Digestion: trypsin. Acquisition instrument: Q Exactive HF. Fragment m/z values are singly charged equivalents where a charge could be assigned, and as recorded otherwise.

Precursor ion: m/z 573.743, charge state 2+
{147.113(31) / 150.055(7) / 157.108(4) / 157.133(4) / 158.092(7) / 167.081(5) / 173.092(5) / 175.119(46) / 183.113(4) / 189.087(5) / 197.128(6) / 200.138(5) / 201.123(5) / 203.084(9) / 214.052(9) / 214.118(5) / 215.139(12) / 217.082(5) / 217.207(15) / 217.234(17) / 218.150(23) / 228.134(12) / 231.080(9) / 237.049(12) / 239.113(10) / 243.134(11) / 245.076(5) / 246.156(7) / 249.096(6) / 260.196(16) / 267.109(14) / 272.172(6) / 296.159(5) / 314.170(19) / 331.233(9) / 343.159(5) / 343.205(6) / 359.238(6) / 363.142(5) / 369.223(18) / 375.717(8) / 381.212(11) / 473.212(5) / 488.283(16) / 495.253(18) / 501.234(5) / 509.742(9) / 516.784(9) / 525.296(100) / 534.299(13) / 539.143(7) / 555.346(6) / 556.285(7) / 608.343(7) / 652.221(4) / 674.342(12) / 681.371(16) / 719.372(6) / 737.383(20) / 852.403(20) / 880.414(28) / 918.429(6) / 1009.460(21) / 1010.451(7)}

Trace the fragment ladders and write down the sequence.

Taking the precursor at m/z 573.743 with its charge of 2+, we get a neutral mass of 1145.471 Da.

With water plus a proton (19.018) as the starting point, the y ladder from the C-terminus reads:
y1 147.113: +128.095 = K
y2 218.150: +71.037 = A
y3 381.212: +163.062 = Y
y4 495.253: +114.041 = N
y5 608.343: +113.090 = L/I
y6 737.383: +129.040 = E
y7 852.403: +115.020 = D
From the final y ion to the whole peptide (MH+): 294.08 = perhaps M(+15.99) + M(+15.99)

Starting from a proton (1.007), the b series reads from the N-terminus:
b 539.143: +538.136 = an unassigned stretch
b 652.221: +113.078 = L/I

That gives [294.08 Da]DELNYAK; these steps do not settle the rest. Read L as L or I.

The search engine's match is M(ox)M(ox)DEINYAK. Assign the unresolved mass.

294.08 = M(ox)M(ox) (calculated 294.071)
Calculated mass 1145.473 Da; observed 1145.471 Da.

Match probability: 0.99
Matched peaks:
y1 +K	147.113
y2 +A	218.150
y3 +Y	381.212
y4 +N	495.253
y5 +I	608.343
y6 +E	737.383
y7 +D	852.403
b4	539.143
b5 +I	652.221
y2-H2O	200.138
y2-NH3	201.123
y5-NH3++	296.159
y6-H2O	719.372
b2-CH4SO	231.080